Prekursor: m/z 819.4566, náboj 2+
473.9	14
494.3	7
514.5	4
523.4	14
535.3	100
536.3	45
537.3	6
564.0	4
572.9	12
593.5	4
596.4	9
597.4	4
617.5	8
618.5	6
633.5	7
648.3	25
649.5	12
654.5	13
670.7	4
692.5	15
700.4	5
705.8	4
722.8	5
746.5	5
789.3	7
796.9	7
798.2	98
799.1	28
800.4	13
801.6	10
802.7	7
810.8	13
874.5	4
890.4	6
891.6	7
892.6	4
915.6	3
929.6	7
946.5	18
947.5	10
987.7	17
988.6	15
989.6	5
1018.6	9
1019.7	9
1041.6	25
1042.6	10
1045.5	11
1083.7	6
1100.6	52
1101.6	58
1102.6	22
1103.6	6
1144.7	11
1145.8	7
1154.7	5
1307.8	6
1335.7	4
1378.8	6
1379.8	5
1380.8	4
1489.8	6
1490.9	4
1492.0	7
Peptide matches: unknown
Precursor neutral mass: 1636.899 Da

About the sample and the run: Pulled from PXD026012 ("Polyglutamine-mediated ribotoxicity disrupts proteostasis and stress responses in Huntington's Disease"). The study's record names Homo sapiens and Mus musculus. The study asks how polyglutamine-expanded huntingtin disrupts translation, leading to ribosome pausing, collisions and eIF5A depletion in Huntington's disease models. Proteomics was done on isolated polysomes, including RNase-digested polysomes, and on detergent-resistant aggregate fractions from HD mouse brain and cultured cells. Polysome or detergent-resistant aggregate proteins precipitated with methanol-chloroform, reduced, alkylated and trypsin digested in urea. Peptides were separated by nanoLC on a C18 EASY-Spray column and analysed by data-dependent MS/MS on a Q Exactive Plus or Orbitrap Elite. Conditions of this sample: method: CID, ion trap MS/MS peak list (MaxQuant). The enzyme used for digestion was trypsin. The fragment scans are low resolution (about ±0.5 m/z).